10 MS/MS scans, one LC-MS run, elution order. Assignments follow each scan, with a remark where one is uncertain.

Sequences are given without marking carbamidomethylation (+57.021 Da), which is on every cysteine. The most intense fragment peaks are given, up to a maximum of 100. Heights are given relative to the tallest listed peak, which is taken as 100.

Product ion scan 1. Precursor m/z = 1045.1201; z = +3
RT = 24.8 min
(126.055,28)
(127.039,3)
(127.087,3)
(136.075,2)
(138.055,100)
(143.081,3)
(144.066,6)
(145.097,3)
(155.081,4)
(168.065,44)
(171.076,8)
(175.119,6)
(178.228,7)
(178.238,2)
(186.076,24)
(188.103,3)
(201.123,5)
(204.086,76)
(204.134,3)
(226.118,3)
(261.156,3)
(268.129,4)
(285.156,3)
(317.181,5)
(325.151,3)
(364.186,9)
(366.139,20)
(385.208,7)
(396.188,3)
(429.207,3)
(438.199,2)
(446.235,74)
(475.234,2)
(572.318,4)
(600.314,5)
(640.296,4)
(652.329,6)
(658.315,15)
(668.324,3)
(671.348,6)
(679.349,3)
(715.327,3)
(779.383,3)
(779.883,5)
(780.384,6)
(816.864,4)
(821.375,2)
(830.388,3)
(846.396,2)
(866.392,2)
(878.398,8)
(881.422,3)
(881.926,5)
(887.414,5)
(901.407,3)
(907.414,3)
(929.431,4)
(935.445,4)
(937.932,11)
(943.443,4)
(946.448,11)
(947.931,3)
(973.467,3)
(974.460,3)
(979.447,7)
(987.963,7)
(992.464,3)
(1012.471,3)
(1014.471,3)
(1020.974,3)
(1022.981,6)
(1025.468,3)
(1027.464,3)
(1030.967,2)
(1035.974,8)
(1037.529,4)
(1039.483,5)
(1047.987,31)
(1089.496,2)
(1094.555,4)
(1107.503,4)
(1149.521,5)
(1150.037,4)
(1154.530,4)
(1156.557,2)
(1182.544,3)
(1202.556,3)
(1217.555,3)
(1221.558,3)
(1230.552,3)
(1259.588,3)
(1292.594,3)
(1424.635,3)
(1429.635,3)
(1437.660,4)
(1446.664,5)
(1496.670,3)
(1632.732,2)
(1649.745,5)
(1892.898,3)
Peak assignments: 175.119 [y1 +R], 446.235 [y4 +PSS], 658.315 [y6 +PD], 821.375 [y7 +Y], 878.398 [y8 +G], 979.447 [y9 +T], 1107.503 [y10 +Q], 1221.558 [y11 +N], 1292.594 [y12 +A], 1429.635 [y13 +H], 715.327 [y13^2], 846.396 [y15^2 +YV], 201.123 [b2 +TV], 364.186 [b3 +Y], 600.314 [b5 +VH], 671.348 [b6 +A], 1446.664 [b13], 429.207 [y4-NH3], 1089.496 [y10-H2O], 887.414 [y16-NH3^2], 1217.555 [b11-NH3], 572.318 [a5], 138.055 [HexNAc fragment oxonium], 144.066 [HexNAc fragment oxonium], 168.065 [HexNAc-2H2O oxonium], 186.076 [HexNAc-H2O oxonium], 204.086 [HexNAc oxonium], 366.139 [HexHexNAc oxonium], 946.448 [Y0^2], 1047.987 [Y1^2], 1149.521 [Y2^2], 1230.552 [Y3^2], 136.075 [imm Y]
Proposed sequence: TVYVHANQTGYPDPSSR carrying about 1241 Da of N-glycan of unsettled composition, probability 90%

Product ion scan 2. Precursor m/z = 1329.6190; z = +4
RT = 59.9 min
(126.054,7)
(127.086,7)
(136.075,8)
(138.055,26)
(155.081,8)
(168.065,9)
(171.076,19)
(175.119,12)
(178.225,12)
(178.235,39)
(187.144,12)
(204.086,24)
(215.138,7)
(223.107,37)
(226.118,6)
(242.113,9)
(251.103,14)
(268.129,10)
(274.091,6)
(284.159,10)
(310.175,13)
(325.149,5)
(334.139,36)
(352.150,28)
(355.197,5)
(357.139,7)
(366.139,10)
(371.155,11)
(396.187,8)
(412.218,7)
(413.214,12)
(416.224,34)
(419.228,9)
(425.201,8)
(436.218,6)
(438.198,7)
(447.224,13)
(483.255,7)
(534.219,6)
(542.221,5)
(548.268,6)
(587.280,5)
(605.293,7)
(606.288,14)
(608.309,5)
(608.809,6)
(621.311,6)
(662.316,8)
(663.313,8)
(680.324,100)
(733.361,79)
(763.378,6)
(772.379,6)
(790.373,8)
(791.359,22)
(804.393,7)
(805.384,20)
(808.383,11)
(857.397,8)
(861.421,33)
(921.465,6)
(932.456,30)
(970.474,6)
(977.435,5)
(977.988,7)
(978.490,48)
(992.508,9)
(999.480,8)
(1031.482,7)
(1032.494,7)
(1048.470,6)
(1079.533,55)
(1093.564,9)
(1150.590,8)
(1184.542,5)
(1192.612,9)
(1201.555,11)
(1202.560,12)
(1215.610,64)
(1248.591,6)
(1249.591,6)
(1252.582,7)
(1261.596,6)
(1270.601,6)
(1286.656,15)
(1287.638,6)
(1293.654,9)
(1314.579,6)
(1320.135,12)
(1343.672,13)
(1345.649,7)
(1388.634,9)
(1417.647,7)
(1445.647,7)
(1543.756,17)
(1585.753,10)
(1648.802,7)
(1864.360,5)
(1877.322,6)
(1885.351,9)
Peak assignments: no ion series assigned
Proposed sequence: unidentified

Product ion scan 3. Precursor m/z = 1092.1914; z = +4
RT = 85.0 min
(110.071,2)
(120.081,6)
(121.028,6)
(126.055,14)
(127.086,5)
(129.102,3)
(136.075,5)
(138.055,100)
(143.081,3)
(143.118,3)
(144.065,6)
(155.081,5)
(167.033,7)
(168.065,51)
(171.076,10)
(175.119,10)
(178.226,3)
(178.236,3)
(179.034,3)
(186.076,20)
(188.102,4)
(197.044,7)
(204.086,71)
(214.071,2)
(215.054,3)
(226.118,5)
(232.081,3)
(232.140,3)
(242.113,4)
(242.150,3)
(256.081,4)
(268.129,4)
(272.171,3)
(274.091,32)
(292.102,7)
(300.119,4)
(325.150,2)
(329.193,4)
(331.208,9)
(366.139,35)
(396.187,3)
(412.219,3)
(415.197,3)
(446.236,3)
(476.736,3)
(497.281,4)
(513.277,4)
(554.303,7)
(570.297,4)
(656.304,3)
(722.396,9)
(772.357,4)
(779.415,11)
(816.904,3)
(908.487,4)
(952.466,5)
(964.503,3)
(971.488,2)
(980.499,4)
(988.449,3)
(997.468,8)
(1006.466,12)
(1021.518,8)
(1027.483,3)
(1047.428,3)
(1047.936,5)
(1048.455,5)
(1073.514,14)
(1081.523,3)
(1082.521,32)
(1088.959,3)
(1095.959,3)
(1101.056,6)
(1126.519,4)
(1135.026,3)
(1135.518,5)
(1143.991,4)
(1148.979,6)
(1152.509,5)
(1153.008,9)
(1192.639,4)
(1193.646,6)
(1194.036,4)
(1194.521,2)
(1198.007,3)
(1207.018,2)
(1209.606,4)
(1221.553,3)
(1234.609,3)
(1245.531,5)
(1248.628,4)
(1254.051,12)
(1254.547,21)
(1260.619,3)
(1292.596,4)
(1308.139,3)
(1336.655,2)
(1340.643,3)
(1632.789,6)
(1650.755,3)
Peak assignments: 175.119 [y1 +R], 232.140 [y2 +G], 331.208 [y3 +V], 446.236 [y4 +D], 772.357 [y6 +YY], 1006.466 [y8 +SF], 1221.553 [y10 +TN], 1292.596 [y11 +A], 1047.428 [y17^2], 1095.959 [y18^2 +P], 988.449 [y8-H2O], 138.055 [HexNAc fragment oxonium], 144.065 [HexNAc fragment oxonium], 168.065 [HexNAc-2H2O oxonium], 186.076 [HexNAc-H2O oxonium], 204.086 [HexNAc oxonium], 366.139 [HexHexNAc oxonium], 1152.509 [Y0^2], 1254.051 [Y1^2], 110.071 [imm H], 120.081 [imm F], 136.075 [imm Y], 1047.936 [y17^2 M+1], 1153.008 [Y0^2 M+1], 1254.547 [Y1^2 M+1]
Proposed sequence: LPHDCFQNATNSFYYDVGR with an N-glycan of about 2061 Da, composition not settled, taking the precursor as the M+1 isotope peak, probability 90%

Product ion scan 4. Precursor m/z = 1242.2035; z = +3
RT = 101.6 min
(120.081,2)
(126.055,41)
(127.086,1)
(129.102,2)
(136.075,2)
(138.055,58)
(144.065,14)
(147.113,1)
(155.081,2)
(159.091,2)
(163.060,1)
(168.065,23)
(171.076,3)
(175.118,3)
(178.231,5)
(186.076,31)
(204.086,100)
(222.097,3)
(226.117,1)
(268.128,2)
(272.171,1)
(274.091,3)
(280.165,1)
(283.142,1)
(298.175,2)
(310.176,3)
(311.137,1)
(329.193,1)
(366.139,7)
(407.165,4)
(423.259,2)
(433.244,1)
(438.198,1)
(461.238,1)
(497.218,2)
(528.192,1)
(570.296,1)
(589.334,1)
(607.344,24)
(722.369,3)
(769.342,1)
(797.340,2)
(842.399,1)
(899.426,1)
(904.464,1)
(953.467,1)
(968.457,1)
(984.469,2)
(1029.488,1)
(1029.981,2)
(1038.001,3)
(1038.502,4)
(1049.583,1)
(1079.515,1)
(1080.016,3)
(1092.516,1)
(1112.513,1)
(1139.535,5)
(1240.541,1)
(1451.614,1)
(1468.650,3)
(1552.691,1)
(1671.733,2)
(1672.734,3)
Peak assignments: 147.113 [y1 +K], 310.176 [y2 +Y], 423.259 [y3 +L], 607.344 [y5 +PS], 722.369 [y6 +D], 1049.583 [y9 +TLL], 311.137 [b2 +YF], 497.218 [b3 +W], 797.340 [b5 +YH], 1240.541 [b9], 1468.650 [b11 +LD], 129.102 [y1-H2O], 589.334 [y5-H2O], 1451.614 [b11-NH3], 283.142 [a2], 769.342 [a5], 138.055 [HexNAc fragment oxonium], 144.065 [HexNAc fragment oxonium], 168.065 [HexNAc-2H2O oxonium], 186.076 [HexNAc-H2O oxonium], 204.086 [HexNAc oxonium], 366.139 [HexHexNAc oxonium], 528.192 [Hex2HexNAc oxonium], 1038.001 [Y0^2], 1139.535 [Y1^2], 280.165 [internal-PSL-H2O], 298.175 [internal-PSL], 461.238 [internal-PSLY], 120.081 [imm F], 136.075 [imm Y], 159.091 [imm W], 1038.502 [Y0^2 M+1]
Proposed sequence: YFWYHNDTLLDPSLYK with an N-glycan of about 1648 Da, composition not settled, taking the precursor as the M+2 isotope peak, probability 90%

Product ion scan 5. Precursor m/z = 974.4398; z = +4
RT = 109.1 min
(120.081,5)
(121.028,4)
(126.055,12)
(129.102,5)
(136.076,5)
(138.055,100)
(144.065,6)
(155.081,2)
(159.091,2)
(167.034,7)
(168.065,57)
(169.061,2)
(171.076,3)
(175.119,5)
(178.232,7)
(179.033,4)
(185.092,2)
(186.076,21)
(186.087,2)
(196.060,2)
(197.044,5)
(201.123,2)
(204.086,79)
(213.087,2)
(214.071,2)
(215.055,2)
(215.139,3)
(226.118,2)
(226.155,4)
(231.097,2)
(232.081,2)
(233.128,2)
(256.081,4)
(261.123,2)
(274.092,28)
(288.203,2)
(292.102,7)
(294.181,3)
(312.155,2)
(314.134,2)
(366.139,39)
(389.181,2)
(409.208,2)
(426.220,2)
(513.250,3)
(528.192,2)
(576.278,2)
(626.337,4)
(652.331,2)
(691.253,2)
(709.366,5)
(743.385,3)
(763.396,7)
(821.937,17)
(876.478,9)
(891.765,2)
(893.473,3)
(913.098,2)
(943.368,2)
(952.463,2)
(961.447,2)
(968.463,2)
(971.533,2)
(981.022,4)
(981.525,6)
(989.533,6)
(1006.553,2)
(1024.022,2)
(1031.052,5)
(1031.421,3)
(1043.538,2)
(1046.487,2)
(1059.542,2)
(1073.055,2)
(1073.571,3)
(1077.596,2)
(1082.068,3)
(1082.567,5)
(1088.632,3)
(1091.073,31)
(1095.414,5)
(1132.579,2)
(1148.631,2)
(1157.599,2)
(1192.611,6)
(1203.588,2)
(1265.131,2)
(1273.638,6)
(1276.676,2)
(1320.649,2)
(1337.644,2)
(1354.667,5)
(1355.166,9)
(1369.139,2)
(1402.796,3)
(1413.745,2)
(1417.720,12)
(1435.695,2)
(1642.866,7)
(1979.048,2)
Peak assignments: 175.119 [y1 +R], 426.220 [y3 +HN], 513.250 [y4 +S], 626.337 [y5 +L], 763.396 [y6 +H], 876.478 [y7 +L], 1088.632 [y9 +LV], 1402.796 [y12 +SNL], 576.278 [b5], 893.473 [b16-H2O^2], 138.055 [HexNAc fragment oxonium], 144.065 [HexNAc fragment oxonium], 168.065 [HexNAc-2H2O oxonium], 186.076 [HexNAc-H2O oxonium], 204.086 [HexNAc oxonium], 366.139 [HexHexNAc oxonium], 528.192 [Hex2HexNAc oxonium], 989.533 [Y0^2], 1091.073 [Y1^2], 1192.611 [Y2^2], 1273.638 [Y3^2], 1354.667 [Y4^2], 1435.695 [Y5^2], 201.123 [internal-IS], 120.081 [imm F], 1355.166 [Y4^2 M+1]
Proposed sequence: NSFNISNLLVLHLSHNR plus an N-glycan near 1915 Da; its composition is open, taking the precursor as the M+2 isotope peak, probability 90%

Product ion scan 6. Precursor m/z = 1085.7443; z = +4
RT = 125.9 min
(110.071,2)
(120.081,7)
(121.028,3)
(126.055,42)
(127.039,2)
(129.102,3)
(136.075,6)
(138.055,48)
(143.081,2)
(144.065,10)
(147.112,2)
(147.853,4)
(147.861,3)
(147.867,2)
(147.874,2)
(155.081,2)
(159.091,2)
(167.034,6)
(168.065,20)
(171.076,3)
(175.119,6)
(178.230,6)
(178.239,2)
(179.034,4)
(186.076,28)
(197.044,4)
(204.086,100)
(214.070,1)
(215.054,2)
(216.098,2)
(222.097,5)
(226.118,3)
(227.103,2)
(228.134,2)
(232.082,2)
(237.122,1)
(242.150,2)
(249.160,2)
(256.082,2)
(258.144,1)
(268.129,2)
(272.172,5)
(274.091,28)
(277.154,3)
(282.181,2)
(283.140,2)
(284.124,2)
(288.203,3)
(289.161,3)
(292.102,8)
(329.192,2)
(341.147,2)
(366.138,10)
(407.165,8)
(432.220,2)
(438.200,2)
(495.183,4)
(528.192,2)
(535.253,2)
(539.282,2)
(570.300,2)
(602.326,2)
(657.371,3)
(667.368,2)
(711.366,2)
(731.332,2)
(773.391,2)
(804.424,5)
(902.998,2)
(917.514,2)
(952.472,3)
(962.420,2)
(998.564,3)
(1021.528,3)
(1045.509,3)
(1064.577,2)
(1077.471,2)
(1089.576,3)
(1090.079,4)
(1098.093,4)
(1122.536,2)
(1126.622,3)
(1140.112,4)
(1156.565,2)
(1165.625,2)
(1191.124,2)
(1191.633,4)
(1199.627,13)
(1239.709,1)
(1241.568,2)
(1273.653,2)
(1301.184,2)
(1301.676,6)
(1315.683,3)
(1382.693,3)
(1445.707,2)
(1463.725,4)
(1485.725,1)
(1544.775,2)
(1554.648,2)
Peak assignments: 175.119 [y1 +R], 289.161 [y2 +N], 667.368 [y5 +LQH], 804.424 [y6 +H], 917.514 [y7 +I], 1064.577 [y8 +F], 1165.625 [y9 +T], 258.144 [b3 +LGS], 138.055 [HexNAc fragment oxonium], 144.065 [HexNAc fragment oxonium], 168.065 [HexNAc-2H2O oxonium], 186.076 [HexNAc-H2O oxonium], 204.086 [HexNAc oxonium], 366.138 [HexHexNAc oxonium], 528.192 [Hex2HexNAc oxonium], 1098.093 [Y0^2], 1199.627 [Y1^2], 1301.184 [Y2^2], 228.134 [internal-NL], 242.150 [internal-LQ], 110.071 [imm H], 120.081 [imm F], 1301.676 [Y2^2 M+1]
Proposed sequence: LGSFEGLVNLTFIHLQHNR carrying about 2143 Da of N-glycan of unsettled composition, taking the precursor as the M+2 isotope peak, probability 90%

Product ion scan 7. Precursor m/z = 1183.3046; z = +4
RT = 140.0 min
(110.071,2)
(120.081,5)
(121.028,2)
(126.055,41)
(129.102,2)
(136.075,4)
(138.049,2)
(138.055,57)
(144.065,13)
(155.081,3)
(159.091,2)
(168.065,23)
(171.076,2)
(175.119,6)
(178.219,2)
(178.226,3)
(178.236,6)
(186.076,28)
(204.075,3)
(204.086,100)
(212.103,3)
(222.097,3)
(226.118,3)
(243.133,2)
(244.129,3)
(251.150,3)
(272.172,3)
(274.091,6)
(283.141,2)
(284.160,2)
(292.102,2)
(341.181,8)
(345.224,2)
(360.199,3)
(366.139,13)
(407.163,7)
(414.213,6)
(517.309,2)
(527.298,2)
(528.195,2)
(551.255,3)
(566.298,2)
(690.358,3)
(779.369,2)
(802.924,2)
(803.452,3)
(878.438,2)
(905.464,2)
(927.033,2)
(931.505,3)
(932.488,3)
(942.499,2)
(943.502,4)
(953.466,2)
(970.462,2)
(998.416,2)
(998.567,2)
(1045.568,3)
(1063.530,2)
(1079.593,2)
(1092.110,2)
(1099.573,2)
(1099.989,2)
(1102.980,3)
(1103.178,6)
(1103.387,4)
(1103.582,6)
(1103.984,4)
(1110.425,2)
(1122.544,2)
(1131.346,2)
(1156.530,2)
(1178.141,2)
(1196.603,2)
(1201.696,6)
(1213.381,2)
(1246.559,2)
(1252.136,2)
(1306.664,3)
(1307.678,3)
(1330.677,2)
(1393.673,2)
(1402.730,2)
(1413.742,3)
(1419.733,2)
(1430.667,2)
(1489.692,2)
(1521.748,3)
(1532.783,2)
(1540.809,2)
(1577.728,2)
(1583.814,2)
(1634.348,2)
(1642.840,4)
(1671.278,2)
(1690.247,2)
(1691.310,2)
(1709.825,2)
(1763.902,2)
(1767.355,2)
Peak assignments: 175.119 [y1 +R], 345.224 [y3 +GL], 517.309 [y5 +AT], 1122.544 [y10], 251.150 [b2 +IH], 414.213 [b3 +Y], 527.298 [b4 +L], 690.358 [b5 +Y], 803.452 [b6 +L], 931.505 [b7 +Q], 1306.664 [b10 +NNF], 1419.733 [b11 +I], 1413.742 [y13-H2O], 1402.730 [b11-NH3], 138.055 [HexNAc fragment oxonium], 144.065 [HexNAc fragment oxonium], 168.065 [HexNAc-2H2O oxonium], 186.076 [HexNAc-H2O oxonium], 204.086 [HexNAc oxonium], 366.139 [HexHexNAc oxonium], 528.195 [Hex2HexNAc oxonium], 953.466 [Y4^4], 1540.809 [Y0^2], 243.133 [internal-EL], 110.071 [imm H], 120.081 [imm F], 136.075 [imm Y], 1307.678 [b10 M+1]
Proposed sequence: IHYLYLQNNFITELPVESFQNATGLR carrying about 1648 Da of N-glycan of unsettled composition, taking the precursor as the M+2 isotope peak, probability 90%

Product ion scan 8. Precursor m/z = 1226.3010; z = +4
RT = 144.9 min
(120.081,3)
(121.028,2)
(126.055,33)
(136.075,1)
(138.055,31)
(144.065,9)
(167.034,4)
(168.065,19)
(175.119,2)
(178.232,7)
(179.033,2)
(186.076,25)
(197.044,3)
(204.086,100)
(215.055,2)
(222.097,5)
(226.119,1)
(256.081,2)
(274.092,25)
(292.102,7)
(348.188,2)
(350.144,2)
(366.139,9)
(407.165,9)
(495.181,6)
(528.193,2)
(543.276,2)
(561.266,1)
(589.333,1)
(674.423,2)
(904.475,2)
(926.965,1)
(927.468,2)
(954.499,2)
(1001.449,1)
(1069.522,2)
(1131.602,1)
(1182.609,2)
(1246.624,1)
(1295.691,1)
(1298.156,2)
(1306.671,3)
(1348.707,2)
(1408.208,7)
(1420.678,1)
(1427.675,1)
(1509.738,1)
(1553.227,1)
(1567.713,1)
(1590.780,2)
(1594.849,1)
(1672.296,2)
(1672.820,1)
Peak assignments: 348.188 [y3 +NSK], 954.499 [y8], 1069.522 [y9 +D], 1182.609 [y10 +L], 1295.691 [y11 +I], 1594.849 [y13 +WL], 561.266 [b5], 1001.449 [b9-NH3], 138.055 [HexNAc fragment oxonium], 144.065 [HexNAc fragment oxonium], 168.065 [HexNAc-2H2O oxonium], 186.076 [HexNAc-H2O oxonium], 204.086 [HexNAc oxonium], 274.092 [NeuAc-H2O oxonium], 292.102 [NeuAc oxonium], 366.139 [HexHexNAc oxonium], 528.193 [Hex2HexNAc oxonium], 1306.671 [Y0^2], 1408.208 [Y1^2], 1509.738 [Y2^2], 1590.780 [Y3^2], 120.081 [imm F]
Proposed sequence: AFENVTDLQWLILDHNLLENSK carrying about 2288 Da of N-glycan of unsettled composition, taking the precursor as the M+2 isotope peak, probability 90%

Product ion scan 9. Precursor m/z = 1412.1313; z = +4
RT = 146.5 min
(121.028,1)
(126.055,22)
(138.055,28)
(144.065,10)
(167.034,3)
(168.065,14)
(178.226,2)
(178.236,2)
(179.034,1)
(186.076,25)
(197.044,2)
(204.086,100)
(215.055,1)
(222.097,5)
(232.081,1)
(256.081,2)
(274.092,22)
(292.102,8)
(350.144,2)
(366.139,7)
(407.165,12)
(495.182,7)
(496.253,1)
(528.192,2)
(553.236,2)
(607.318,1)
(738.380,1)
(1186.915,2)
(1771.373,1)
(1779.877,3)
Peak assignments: no ion series assigned
Proposed sequence: unassigned

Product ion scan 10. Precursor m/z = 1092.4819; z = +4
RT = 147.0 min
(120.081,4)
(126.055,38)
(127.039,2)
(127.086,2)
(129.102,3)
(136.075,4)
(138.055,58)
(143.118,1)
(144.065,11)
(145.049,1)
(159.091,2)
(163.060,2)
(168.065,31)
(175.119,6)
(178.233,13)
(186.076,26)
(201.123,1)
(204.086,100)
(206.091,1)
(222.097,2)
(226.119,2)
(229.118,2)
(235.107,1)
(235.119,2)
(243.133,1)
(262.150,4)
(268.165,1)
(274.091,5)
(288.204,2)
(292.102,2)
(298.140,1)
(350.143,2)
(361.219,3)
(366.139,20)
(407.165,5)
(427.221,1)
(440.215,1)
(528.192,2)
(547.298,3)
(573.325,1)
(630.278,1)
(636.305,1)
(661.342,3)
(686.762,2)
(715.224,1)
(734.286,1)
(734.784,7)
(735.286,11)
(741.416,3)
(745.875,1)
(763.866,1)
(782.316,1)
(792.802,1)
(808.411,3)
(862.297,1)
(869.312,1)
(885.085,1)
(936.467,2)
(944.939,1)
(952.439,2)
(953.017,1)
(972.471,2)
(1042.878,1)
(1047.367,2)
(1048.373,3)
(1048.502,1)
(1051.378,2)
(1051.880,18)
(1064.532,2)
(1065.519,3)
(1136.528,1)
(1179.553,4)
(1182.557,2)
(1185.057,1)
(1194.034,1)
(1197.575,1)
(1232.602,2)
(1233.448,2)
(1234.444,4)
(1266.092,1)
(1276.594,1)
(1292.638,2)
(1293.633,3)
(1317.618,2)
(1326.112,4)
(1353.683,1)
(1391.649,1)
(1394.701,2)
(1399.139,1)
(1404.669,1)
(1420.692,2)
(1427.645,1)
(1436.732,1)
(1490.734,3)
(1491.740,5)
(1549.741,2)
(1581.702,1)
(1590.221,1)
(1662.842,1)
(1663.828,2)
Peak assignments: no ion series assigned
Proposed sequence: unidentified

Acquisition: Species sampled: Homo sapiens. Experimental condition: material: annulus fibrosus; treatment: ex vivo explant culture with heavy arginine and lysine in hypoxia (1% oxygen); time: 7 days; medium: arginine- and lysine-free alpha-MEM with 10% dialysed FBS, Arg6 and Lys4. Protease used: trypsin. The instrument in this experiment was Orbitrap Fusion Lumos; ions were fragmented by HCD.